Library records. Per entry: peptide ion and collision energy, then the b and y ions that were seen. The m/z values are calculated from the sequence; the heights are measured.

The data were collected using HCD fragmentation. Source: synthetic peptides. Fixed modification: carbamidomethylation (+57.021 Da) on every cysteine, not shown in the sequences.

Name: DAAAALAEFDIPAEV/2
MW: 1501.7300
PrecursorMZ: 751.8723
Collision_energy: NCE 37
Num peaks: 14
118.086 13 y1
187.071 47 b2
247.129 19 y2
258.108 85 b3
318.166 14 y3
329.146 67 b4
400.183 84 b5
415.219 100 y4
513.267 38 b6
528.303 5 y5
584.304 24 b7
713.346 12 b8
790.398 5 y7
975.442 5 b10

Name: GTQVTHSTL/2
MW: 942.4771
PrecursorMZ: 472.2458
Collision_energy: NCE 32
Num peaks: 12
132.102 72 y1
159.076 95 b2
233.150 30 y2
287.135 36 b3
393.211 12 y7^2
457.241 79 y4
558.288 100 y5
624.310 7 b6
657.357 96 y6
711.342 14 b7
785.415 47 y7
812.390 16 b8

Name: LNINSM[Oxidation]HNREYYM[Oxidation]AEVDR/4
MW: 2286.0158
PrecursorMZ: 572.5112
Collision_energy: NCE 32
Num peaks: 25
175.119 86 y1
228.134 92 b2
290.146 17 y2
389.214 74 y3
455.261 7 b4
518.257 43 y4
589.294 100 y5
590.596 13 b14^3
611.595 17 y14^3
613.291 7 b10^2
649.609 34 y15^3
666.633 22 b16^3
674.304 11 y10^2
687.304 64 y16^3
694.822 28 b11^2
725.318 41 y17^3
731.325 19 y11^2
736.329 27 y6
776.354 32 b12^2
799.854 24 y12^2
849.872 6 b13^2
885.390 26 b14^2
899.393 11 y7
916.888 18 y14^2
973.910 27 y15^2

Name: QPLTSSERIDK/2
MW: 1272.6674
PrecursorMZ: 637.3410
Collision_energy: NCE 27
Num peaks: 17
147.113 20 y1
226.119 5 b2
262.140 14 y2
339.203 8 b3
375.224 5 y3
417.719 4 y7^2
440.250 3 b4
468.243 21 y8^2
524.785 28 y9^2
531.325 12 y4
564.288 100 b10^2
660.367 8 y5
747.400 25 y6
834.432 43 y7
935.479 28 y8
1048.563 25 y9
1127.569 22 b10

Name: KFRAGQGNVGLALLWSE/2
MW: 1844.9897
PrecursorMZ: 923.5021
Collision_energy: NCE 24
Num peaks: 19
148.060 4 y1
235.092 4 y2
421.172 25 y3
534.256 12 y4
600.336 13 b12^2
647.340 6 y5
656.878 42 b13^2
713.420 100 b14^2
718.377 6 y6
806.460 100 b15^2
849.976 51 b16^2
859.453 15 b8
859.455 15 y16^2
888.483 4 y8
958.522 12 b9
1015.543 5 b10
1128.627 9 b11
1312.748 10 b13
1425.833 9 b14

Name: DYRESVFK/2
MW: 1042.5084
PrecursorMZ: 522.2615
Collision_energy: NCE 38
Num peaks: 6
147.113 100 y1
294.181 24 y2
464.748 22 y7^2
651.273 30 b5
750.342 36 b6
897.410 16 b7

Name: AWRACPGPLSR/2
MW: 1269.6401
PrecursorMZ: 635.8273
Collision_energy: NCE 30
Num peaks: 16
175.119 67 y1
258.124 32 b2
400.187 24 b7^2
414.225 36 b3
448.713 23 b8^2
472.288 8 y4
485.262 9 b4
505.255 11 b9^2
507.269 12 y9^2
626.362 100 y6
645.293 43 b5
786.393 40 y7
799.367 40 b7
857.430 86 y8
1009.504 27 b9
1096.536 40 b10

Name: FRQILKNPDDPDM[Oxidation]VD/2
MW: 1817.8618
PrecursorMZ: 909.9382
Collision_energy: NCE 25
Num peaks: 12
592.228 86 y5
658.404 14 b5
707.255 12 y6
720.367 16 b12^2
786.498 22 b6
793.885 15 b13^2
843.419 26 b14^2
900.541 39 b7
919.335 34 y8
1033.378 11 y9
1112.621 12 b9
1227.648 100 b10

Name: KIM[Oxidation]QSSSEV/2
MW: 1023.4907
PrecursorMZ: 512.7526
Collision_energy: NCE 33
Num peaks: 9
118.086 100 y1
247.129 9 y2
302.660 12 b5^2
389.222 21 b3
517.280 19 b4
604.312 22 b5
691.344 34 b6
778.376 39 b7
907.419 53 b8